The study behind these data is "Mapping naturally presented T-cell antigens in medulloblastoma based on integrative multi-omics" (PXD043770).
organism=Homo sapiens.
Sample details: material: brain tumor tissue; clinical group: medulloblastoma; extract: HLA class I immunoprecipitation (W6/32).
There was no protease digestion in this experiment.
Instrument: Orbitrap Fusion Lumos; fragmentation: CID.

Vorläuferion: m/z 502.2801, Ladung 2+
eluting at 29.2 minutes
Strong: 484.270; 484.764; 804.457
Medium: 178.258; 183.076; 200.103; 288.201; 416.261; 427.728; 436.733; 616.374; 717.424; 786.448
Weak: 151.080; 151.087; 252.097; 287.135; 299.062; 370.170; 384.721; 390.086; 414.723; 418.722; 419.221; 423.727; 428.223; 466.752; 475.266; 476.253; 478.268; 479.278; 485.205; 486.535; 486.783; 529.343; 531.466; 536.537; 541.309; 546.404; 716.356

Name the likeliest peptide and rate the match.
AQSTSIQRI, probability 0.99

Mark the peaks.
804.46 (y7), 717.42 (y6), 200.10 (b2), 436.73 (b8++), 416.26 (y3), 786.45 (y7-H2O), 183.08 (b2-NH3), 427.73 (b8-H2O++), 616.37 (y5), 288.20 (y2), 529.34 (y4), 428.22 (b8-NH3++), 370.17 (b4-H2O), 287.14 (b3), 716.36 (b7)

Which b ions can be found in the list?
b2, b3, b7 and b8.